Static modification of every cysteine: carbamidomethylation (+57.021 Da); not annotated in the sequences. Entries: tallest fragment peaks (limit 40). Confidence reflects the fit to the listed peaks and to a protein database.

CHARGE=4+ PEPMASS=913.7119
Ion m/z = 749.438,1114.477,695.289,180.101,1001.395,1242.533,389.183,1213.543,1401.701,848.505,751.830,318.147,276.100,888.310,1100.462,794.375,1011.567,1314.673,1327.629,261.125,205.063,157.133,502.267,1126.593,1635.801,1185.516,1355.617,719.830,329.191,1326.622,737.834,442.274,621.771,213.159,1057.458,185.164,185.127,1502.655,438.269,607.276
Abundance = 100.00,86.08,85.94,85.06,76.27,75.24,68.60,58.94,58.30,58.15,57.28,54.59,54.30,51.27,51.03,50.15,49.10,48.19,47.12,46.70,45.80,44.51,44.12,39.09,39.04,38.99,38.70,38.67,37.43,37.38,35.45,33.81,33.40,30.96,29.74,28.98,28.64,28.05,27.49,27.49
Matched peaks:
a2+	157.133
b2+	185.127
y3+	329.191
y4+	442.274
y7+	749.438
y8+	848.505
y9+	1011.567
y10+	1126.593
y12+	1314.673
y13+	1401.701
y15+	1635.801
Candidate: AIEKEELGKDNITDFLTVSFSSTDYVGHLLGPR
Match probability: 90%
Modified residues: none | Elemental formula: C163H255N41O54 | Precursor error: -7.7 ppm | Bonds covered: 10 of 32 | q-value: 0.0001 | Protein: Type I phosphodiesterase/nucleotide pyrophosphatase (Fjoh_0023, A5FP14) | Location: 274-306 | Organism: Flavobacterium johnsoniae | Measured neutral mass: 3650.818 Da | Order taken from the database: A1-I2, E3-V18, S19-F20, S22-T23, G27-L29, G31-R33

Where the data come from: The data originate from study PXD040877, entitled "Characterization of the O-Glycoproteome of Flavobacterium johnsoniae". Taxon: Flavobacterium johnsoniae UW101. Sample conditions: strain: UW101; material: soluble fraction; extract: SDS-PAGE gel bands, trypsin digest. Digestion was done with trypsin. MS/MS acquired on Orbitrap Fusion Lumos.